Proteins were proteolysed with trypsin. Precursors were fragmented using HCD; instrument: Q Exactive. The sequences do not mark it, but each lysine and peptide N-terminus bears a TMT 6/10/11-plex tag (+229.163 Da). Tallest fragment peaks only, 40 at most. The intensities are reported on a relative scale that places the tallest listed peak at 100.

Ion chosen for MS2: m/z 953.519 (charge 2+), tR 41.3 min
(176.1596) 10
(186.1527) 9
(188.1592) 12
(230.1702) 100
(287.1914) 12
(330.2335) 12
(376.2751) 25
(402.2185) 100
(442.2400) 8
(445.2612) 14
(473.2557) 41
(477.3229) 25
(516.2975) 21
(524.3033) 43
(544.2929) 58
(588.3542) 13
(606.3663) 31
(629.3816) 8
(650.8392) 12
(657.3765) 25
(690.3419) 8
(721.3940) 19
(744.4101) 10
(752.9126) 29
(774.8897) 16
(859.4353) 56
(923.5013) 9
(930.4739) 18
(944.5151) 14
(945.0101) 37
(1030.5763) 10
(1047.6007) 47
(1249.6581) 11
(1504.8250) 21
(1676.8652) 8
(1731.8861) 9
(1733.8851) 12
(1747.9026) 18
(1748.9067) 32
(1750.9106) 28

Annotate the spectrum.
402.2185 b2; 230.1702 intact tag; 544.2929 b4; 859.4353 b7; 1047.6007 y7; 524.3033 y7++; 473.2557 b3; 945.0101 precursor-NH3++; 606.3663 y3; 752.9126 y12++; 477.3229 y2; 376.2751 y1; 657.3765 b5; 1504.8250 y12; 516.2975 a4; 721.3940 y4; 930.4739 b8; 445.2612 a3; 944.5151 precursor-H2O++; 588.3542 y3-H2O; 287.1914 b1; 650.8392 b11++; 1249.6581 y9; 1030.5763 y7-NH3; 744.4101 b6; 442.2400 internal DAVR; 629.3816 a5

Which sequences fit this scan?
* GDAALSDAVRDETK [0.99]

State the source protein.
ABA-responsive protein ABR17 (Q06931, Pisum sativum), residues 124 to 137.

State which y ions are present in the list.
y1, y2, y3, y4, y7, y9 and y12.

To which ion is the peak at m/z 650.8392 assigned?
What appears at m/z 650.8392 is b11++, namely the first 11 residues (GDAALSDAVRD), charge 2+.